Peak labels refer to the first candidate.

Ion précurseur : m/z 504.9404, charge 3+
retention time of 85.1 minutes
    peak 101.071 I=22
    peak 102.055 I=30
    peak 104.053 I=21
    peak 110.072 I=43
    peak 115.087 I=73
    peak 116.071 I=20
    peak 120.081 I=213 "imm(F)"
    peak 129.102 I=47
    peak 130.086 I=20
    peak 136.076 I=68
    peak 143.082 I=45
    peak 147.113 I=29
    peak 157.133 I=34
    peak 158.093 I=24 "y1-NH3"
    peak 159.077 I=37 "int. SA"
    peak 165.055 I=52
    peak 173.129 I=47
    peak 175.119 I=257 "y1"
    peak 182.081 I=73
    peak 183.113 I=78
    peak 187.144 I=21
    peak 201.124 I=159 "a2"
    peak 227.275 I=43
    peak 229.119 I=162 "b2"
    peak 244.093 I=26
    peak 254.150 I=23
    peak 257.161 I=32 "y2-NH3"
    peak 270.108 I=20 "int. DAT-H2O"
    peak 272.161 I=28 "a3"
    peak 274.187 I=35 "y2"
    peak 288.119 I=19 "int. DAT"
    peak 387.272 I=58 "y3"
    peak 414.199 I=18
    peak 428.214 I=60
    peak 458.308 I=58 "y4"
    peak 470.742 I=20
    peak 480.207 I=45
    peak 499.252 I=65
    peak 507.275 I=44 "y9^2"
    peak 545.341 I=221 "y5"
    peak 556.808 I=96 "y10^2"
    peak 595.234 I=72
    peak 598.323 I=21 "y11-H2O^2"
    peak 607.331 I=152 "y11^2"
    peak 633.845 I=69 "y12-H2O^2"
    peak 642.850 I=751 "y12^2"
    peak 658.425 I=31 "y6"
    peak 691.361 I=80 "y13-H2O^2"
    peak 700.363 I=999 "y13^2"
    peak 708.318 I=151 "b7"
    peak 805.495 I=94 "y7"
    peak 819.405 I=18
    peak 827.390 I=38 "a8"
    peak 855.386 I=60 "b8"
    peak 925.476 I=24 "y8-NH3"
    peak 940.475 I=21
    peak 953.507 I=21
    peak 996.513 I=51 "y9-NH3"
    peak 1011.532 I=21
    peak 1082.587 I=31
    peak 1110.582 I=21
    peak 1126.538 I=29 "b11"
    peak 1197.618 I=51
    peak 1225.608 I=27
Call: IDATVADFLSALVR with a sodium ion in place of a proton (+21.982 Da); the site is not settled (confidence 90%)
Measured neutral mass: 1511.799 Da

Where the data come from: Peptides were generated by digestion with trypsin. Note that fragmentation was by HCD.